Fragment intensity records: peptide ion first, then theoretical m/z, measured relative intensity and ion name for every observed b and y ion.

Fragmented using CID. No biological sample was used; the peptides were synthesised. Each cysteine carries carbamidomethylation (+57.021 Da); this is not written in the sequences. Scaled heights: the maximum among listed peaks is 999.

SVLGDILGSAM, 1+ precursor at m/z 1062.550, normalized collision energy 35
308.127 15 y3
357.213 9 b4
365.149 7 y4
472.240 50 b5
478.233 225 y5
585.324 325 b6
591.317 86 y6
698.408 550 b7
706.344 18 y7
755.430 179 b8
763.365 156 y8
842.462 773 b9
876.450 583 y9
913.499 999 b10
975.518 9 y10

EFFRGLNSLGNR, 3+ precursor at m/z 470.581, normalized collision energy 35
175.119 10 y1
230.137 52 y4++
273.653 57 y5++
277.118 10 b2
289.162 20 y2
319.158 8 b5++
330.675 195 y6++
346.183 999 y3
375.700 15 b6++
387.217 12 y7++
415.728 36 y8++
424.187 117 b3
432.722 22 b7++
493.778 20 y9++
532.780 82 b9++
546.299 171 y5
561.291 15 b10++
567.312 100 y10++
580.288 6 b4
618.312 9 b11++
637.309 151 b5
640.847 10 y11++
660.342 185 y6
750.393 14 b6
773.426 3 y7
830.448 3 y8
864.436 3 b7
951.468 6 b8
986.549 1 y9

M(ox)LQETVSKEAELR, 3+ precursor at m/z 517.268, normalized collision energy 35
175.119 33 y1
209.126 3 y3++
261.127 135 b2
288.203 289 y2
309.166 11 y5++
373.214 73 y6++
389.185 144 b3
416.730 265 y7++
417.246 184 y3
466.264 258 y8++
488.283 148 y4
531.760 98 b9++
567.279 71 b10++
581.309 331 y10++
617.325 185 y5
619.276 34 b5
631.800 82 b11++
645.338 999 y11++
688.342 22 b12++
701.880 155 y12++
718.344 33 b6
745.420 26 y6
805.376 54 b7
832.452 39 y7
931.521 5 y8
933.471 13 b8
1032.568 2 y9
1062.514 6 b9
1133.551 2 b10

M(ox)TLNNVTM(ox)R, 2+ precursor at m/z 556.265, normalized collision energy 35
175.119 37 y1
249.090 310 b2
322.154 126 y2
362.174 229 b3
375.682 11 y6++
423.202 848 y3
432.224 62 y7++
476.217 129 b4
522.270 238 y4
590.260 91 b5
636.313 389 y5
689.329 281 b6
750.356 999 y6
790.376 29 b7
863.440 446 y7
937.412 34 b8
964.488 41 y8

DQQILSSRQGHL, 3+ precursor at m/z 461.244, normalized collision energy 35
132.102 1 y1
135.084 1 y2++
244.093 123 b2
269.161 4 y2
305.675 5 y5++
326.182 5 y3
372.151 53 b3
392.707 226 y7++
454.241 1 y4
464.746 2 b8++
485.235 40 b4
528.775 2 b9++
557.286 3 b10++
569.820 999 y10++
598.320 23 b5
610.342 2 y5
625.815 54 b11++
633.849 4 y11++
685.352 6 b6
697.374 3 y6
772.384 1 b7
784.406 10 y7
897.490 7 y8
928.485 1 b8
1056.543 1 b9
1113.565 1 b10